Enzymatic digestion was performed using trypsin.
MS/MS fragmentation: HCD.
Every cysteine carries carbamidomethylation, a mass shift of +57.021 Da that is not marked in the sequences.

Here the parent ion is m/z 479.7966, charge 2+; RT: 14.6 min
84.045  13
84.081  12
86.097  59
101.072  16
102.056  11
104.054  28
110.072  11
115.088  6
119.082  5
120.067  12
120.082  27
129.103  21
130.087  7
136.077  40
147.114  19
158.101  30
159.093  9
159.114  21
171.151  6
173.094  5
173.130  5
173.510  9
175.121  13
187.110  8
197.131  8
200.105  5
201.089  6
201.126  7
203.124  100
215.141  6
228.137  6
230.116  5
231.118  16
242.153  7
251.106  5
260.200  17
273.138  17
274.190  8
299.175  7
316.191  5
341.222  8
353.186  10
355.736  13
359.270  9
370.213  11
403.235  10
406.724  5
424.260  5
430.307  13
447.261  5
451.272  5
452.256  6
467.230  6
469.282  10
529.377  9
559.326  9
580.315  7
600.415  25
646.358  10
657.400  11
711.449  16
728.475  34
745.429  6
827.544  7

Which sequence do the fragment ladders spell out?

A precursor at m/z 479.7966 with charge 2+ means a neutral mass of 957.579 Da.

The y-ion series, read from the C-terminus, with a start of 19.018 (water plus a proton):
y1 147.114: +128.096 = K
y2 260.200: +113.086 = L/I
y3 359.270: +99.070 = V
y4 430.307: +71.037 = A
y5 529.377: +99.070 = V
y6 600.415: +71.038 = A
y7 728.475: +128.060 = Q
y8 827.544: +99.069 = V
From: last y ion; to: whole peptide (MH+); difference: 131.04 = M

matched_peptide = MVQAVAVLK; calculated_mass = 957.568 Da. Note that the steps do not separate L from I.

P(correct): 0.99
Peak annotations: 84.045 immonium Q-NH3, 84.081 immonium K-NH3, 86.097 immonium L/I, 101.072 immonium Q, 104.054 immonium M, 129.103 y1-H2O, 130.087 y1-NH3, 147.114 y1, 200.105 internal QA, 203.124 a2, 228.137 internal VQ, 231.118 b2, 242.153 internal AVA, 260.200 y2, 299.175 internal VQA, 341.222 internal AVAV, 359.270 y3, 370.213 internal QAVA, 430.307 y4, 529.377 y5, 600.415 y6, 711.449 y7-NH3, 728.475 y7, 827.544 y8